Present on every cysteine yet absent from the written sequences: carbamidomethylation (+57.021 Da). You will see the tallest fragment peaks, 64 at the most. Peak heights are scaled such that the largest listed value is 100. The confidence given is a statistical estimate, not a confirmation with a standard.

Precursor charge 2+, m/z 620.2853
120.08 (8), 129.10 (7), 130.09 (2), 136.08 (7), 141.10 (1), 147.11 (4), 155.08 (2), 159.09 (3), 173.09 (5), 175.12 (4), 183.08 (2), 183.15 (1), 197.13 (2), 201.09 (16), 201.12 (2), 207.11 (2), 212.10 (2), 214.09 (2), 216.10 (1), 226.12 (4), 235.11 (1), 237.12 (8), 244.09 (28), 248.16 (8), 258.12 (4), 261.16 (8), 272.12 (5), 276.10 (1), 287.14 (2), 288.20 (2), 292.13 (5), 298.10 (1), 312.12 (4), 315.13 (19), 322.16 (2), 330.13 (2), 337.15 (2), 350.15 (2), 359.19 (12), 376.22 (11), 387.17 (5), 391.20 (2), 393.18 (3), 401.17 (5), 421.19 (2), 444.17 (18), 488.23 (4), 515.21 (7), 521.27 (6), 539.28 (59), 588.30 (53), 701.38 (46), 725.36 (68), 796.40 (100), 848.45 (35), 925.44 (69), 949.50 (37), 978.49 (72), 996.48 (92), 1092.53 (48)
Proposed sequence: (+43.01)-AEAEAWYQTK
Match probability: 85%
Modifications: carbamylation on the N-terminus
Formula: C55H78N14O19
Calculated mass: 1238.5568 Da
Mass error: -0.6 ppm
Observed mass: 1238.556 Da
Residues the ladder does not order: A1-E2
Fragment matches:
m/z 796.40: y6
m/z 996.48: y8
m/z 925.44: y7
m/z 725.36: y5
m/z 539.28: y4
m/z 244.09: b2
m/z 315.13: b3
m/z 444.17: b4
m/z 201.09: internal EA
m/z 359.19: y3-NH3
m/z 376.22: y3
m/z 248.16: y2
m/z 136.08: immonium Y
m/z 129.10: y1-H2O
m/z 515.21: b5
m/z 521.27: y4-H2O
m/z 401.17: internal EAEA
m/z 272.12: internal AEA
m/z 292.13: internal YQ
m/z 387.17: internal EAW
m/z 173.09: internal EA-CO
m/z 147.11: y1
m/z 258.12: internal AW
m/z 312.12: internal EAE-H2O
m/z 159.09: immonium W
m/z 393.18: internal YQT
m/z 330.13: internal EAE
m/z 130.09: y1-NH3
m/z 350.15: internal WY
m/z 421.19: internal AWY
m/z 183.08: internal EA-H2O
m/z 322.16: internal WY-CO
m/z 287.14: a3
m/z 216.10: a2

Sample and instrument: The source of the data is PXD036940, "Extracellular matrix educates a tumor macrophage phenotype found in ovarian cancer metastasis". Sample origin: Homo sapiens. The digest was prepared with trypsin. Which instrument? Q Exactive.